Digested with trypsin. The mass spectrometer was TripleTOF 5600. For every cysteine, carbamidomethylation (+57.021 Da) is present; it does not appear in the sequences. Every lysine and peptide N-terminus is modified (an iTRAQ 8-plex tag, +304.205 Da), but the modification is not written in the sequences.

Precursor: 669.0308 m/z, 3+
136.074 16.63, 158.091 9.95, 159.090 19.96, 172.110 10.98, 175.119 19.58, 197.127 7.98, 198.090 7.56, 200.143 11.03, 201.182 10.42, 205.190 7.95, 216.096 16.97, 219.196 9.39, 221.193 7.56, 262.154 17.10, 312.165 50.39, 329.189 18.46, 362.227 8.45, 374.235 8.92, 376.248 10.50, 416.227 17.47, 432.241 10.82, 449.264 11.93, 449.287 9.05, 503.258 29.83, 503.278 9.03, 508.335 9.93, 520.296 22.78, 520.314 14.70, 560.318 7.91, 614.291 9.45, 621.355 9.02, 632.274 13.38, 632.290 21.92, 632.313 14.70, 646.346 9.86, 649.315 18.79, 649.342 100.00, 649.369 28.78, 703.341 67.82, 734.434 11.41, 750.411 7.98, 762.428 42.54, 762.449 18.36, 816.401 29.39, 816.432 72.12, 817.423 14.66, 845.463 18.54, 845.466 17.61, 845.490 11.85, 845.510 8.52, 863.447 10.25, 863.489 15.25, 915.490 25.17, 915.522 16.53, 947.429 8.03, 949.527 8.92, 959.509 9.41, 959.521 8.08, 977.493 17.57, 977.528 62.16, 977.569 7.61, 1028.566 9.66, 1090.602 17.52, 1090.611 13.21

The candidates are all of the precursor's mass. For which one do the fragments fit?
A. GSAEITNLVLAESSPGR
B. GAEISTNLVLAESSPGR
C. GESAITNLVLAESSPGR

Pick A, GSAEITNLVLAESSPGR.

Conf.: almost certain, 99%
Peak identities: y1-NH3 at 158.091, y1 at 175.119, internal-TN at 216.096, y3-NH3 at 312.165, y3 at 329.189, b1 at 362.227, y4 at 416.227, b2 at 449.264, y5 at 503.258, b3 at 520.296, y6-H2O at 614.291, y6 at 632.290, b4 at 649.342, y7 at 703.341, a5 at 734.434, b5 at 762.428, y8 at 816.432, b6-H2O at 845.466, b6 at 863.489, y9 at 915.490, a7 at 949.527, b7-H2O at 959.509, b7 at 977.528, y10 at 1028.566, b8 at 1090.602